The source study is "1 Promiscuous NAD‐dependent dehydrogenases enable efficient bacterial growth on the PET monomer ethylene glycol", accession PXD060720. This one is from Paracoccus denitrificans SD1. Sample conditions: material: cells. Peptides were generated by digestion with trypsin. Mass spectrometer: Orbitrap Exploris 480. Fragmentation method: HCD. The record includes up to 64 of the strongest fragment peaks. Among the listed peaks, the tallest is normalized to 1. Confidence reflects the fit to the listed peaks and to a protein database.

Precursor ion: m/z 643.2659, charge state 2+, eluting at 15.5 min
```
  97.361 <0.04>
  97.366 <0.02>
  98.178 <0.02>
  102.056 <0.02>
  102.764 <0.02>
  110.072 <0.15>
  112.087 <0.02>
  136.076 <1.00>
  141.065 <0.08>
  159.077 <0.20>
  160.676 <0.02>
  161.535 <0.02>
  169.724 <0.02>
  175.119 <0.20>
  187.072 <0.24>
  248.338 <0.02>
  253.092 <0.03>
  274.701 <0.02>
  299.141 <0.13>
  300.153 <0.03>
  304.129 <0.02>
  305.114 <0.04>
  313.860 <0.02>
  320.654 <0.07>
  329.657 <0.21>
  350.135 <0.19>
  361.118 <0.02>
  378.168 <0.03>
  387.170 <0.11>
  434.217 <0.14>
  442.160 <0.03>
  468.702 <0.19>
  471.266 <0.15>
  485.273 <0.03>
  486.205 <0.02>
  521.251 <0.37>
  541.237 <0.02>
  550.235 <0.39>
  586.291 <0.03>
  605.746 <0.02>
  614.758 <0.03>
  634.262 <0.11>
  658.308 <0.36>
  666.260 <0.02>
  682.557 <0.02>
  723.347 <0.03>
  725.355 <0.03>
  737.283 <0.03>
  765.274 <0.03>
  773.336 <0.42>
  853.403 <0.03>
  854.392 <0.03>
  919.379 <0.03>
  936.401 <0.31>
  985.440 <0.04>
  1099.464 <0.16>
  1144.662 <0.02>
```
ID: GEYYDHSGAMR 99%
Modified residues: none; Molecular formula: C54H76N16O19S; Calculated monoisotopic mass: 1284.5193 Da; Protein match: Glucose-6-phosphate 1-dehydrogenase (zwf, A1B3F0); Taxon: Paracoccus denitrificans; Measured neutral mass: 1284.517 Da; Residues the ladder does not order: G8-M10
Peak assignments: 136.08 is imm(Y); 773.34 is y7; 550.24 is y9²⁺; 521.25 is y5; 658.31 is y6; 936.40 is y8; 187.07 is b2; 329.66 is y6²⁺; 159.08 is a2; 175.12 is y1; 468.70 is y8²⁺; 350.14 is b3; 1099.46 is y9; 110.07 is imm(H); 434.22 is y4; 634.26 is parent-H2O²⁺; 387.17 is y7²⁺; 320.65 is y6-H2O²⁺; 253.09 is int(DH); 919.38 is y8-NH3; 378.17 is y7-H2O²⁺; 442.16 is int(YYD); 614.76 is y10²⁺; 605.75 is y10-H2O²⁺; 102.06 is imm(E); 112.09 is imm(R-NH3)